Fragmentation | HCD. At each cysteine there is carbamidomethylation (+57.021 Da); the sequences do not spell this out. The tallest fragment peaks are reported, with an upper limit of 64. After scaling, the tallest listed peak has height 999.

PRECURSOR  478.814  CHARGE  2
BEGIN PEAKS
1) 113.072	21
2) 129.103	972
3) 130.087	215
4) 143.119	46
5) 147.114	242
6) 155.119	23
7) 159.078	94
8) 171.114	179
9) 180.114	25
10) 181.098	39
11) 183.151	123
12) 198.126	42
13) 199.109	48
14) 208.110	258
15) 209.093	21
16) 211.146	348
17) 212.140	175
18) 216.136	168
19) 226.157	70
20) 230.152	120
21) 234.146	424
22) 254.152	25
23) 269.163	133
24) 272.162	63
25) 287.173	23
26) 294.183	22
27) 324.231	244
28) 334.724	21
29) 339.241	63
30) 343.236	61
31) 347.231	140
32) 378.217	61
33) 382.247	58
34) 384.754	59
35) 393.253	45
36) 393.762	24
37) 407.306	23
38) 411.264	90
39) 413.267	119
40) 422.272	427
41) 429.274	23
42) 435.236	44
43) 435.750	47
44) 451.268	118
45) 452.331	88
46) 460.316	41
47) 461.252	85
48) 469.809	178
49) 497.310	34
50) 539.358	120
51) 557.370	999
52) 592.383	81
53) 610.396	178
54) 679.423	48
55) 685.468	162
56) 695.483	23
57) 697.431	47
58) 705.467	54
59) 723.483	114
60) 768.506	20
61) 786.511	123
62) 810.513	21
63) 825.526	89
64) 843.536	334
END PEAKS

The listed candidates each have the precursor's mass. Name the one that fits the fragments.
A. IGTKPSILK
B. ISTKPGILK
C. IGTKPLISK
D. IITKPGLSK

C
Totals of matched b and y ions: 14 for A, 5 for B, 17 for C and 8 for D.

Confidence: firm, 99%
Fragment annotation:
- 557.370: y(5)
- 129.103: y(1)-H2O
- 422.272: y(8)^2
- 234.146: y(2)
- 211.146: internal PL
- 843.536: y(8)
- 324.231: internal PLI
- 147.114: y(1)
- 130.087: y(1)-NH3
- 171.114: b(2)
- 469.809: parent-H2O^2
- 610.396: b(6)
- 212.140: internal TK-H2O
- 216.136: y(2)-H2O
- 685.468: y(6)
- 347.231: y(3)
- 269.163: internal GTK-H2O
- 183.151: internal PL-CO
- 786.511: y(7)
- 230.152: internal TK
- 539.358: y(5)-H2O
- 413.267: y(8)-H2O^2
- 723.483: b(7)
- 159.078: internal GT
- 411.264: internal PLIS
- 825.526: y(8)-H2O
- 592.383: b(6)-H2O
- 226.157: internal KP
- 339.241: internal KPL
- 272.162: b(3)
- 343.236: y(6)^2
- 384.754: y(7)-H2O^2
- 382.247: b(4)-H2O
- 705.467: b(7)-H2O
- 143.119: a(2)
- 460.316: y(4)
- 497.310: b(5)
- 254.152: b(3)-H2O
- 393.762: y(7)^2
- 287.173: internal GTK
- 695.483: a(7)
- 810.513: b(8)
- 334.724: y(6)-NH3^2
- 768.506: y(7)-H2O